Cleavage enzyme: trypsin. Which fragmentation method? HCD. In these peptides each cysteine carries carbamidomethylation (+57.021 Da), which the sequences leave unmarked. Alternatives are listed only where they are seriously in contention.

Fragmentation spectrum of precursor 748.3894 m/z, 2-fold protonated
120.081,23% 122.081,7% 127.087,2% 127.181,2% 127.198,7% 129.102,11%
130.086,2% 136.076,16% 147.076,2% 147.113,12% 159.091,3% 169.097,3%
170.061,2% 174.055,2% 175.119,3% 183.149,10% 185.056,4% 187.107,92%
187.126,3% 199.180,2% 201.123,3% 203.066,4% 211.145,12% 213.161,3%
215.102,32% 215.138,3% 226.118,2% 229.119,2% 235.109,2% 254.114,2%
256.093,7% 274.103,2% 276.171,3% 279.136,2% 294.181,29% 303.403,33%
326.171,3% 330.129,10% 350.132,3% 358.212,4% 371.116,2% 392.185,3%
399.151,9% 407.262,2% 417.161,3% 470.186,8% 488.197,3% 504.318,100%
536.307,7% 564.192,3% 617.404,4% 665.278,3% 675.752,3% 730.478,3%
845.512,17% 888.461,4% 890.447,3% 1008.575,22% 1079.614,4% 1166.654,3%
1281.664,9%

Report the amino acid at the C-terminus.
Residue: lysine (K).

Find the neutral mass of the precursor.
Neutral mass = 2 × (m/z − 1.00728) = 1494.764 Da.

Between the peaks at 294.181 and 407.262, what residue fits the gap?
Gap of 113.081 observed, consistent with residue mass 113.084 for leucine or isoleucine (L/I).

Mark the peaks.
147.113: y1 | 294.181: y2 | 407.262: y3 | 504.318: y4 | 617.404: y5 | 730.478: y6 | 845.512: y7 | 1008.575: y8 | 1079.614: y9 | 1166.654: y10 | 1281.664: y11 | 215.102: b2 | 330.129: b3 | 417.161: b4 | 488.197: b5 | 129.102: y1-H2O | 130.086: y1-NH3 | 276.171: y2-H2O | 399.151: b4-H2O | 470.186: b5-H2O | 187.107: a2 | 183.149: internal IP-CO | 185.056: internal DS-H2O | 201.123: internal DL-CO | 203.066: internal DS | 211.145: internal IP | 229.119: internal DL | 235.109: internal AY | 256.093: internal DSA-H2O | 274.103: internal DSA | 350.132: internal AYD | 358.212: internal PIF | 120.081: immonium F | 136.076: immonium Y

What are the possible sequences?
{"DVDSAYDLIPIFK": 0.99}